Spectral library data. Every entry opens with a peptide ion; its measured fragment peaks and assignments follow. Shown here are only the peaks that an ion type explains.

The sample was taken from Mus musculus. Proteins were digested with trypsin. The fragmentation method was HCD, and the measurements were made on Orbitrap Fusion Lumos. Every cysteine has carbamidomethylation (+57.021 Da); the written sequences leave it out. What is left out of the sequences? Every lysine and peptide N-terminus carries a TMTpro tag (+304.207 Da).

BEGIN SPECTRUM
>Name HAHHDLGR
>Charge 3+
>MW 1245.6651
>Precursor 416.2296
"Product m/z","Relative intensity","label"
"110.071","100","imm(H)"
"112.087","2","imm(R-NH3)"
"158.093","7","y1-NH3"
"175.119","20","y1"
"181.108","10","int. AH-CO"
"201.124","4","int. DL-CO"
"209.104","8","int. AH"
"215.114","8","y2-NH3"
"221.641","7","b1++"
"229.119","2","int. DL"
"232.141","8","y2"
"253.093","17","int. HD"
"275.126","5","int. HH"
"299.159","23","y5++"
"305.214","7","cleaved tag"
"328.198","3","y3-NH3"
"345.225","60","y3"
"346.162","2","int. AHH"
"366.177","3","int. HDL"
"367.689","5","y6++"
"403.208","2","y7++"
"414.279","18","a1"
"423.199","2","int. HDLG"
"442.274","42","b1"
"443.225","4","y4-NH3"
"451.732","5","b5++"
"460.252","37","y4"
"461.190","3","int. AHHD"
"485.315","6","a2"
"513.311","34","b2"
"580.284","5","y5-NH3"
"597.311","33","y5"
"622.376","8","a3"
"650.369","6","b3"
"734.371","14","y6"
"788.378","2","y7-NH3"
"805.408","13","y7"
END SPECTRUM
Certainty: 99%

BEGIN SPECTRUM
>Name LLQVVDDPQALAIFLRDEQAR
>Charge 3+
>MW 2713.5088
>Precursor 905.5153
"Product m/z","Relative intensity","label"
"101.071","2","imm(Q)"
"120.081","6","imm(F)"
"175.119","9","y1"
"226.118","7","int. PQ"
"297.155","5","int. PQA"
"305.215","9","cleaved tag"
"374.215","6","y3"
"390.304","5","a1"
"418.299","17","b1"
"503.258","15","y4"
"531.383","9","b2"
"618.288","5","y5"
"659.443","14","b3"
"701.891","4","y12++"
"758.510","9","b4"
"814.450","83","y14++"
"814.951","100","y14++ isotope"
"863.450","3","y15-NH3++"
"871.962","12","y15++"
"872.467","15","y15++ isotope"
"929.482","3","y16++"
"972.604","3","b6"
"1087.633","15","b7"
"1130.595","4","y9-NH3"
"1627.893","6","y14"
END SPECTRUM
Certainty: 99%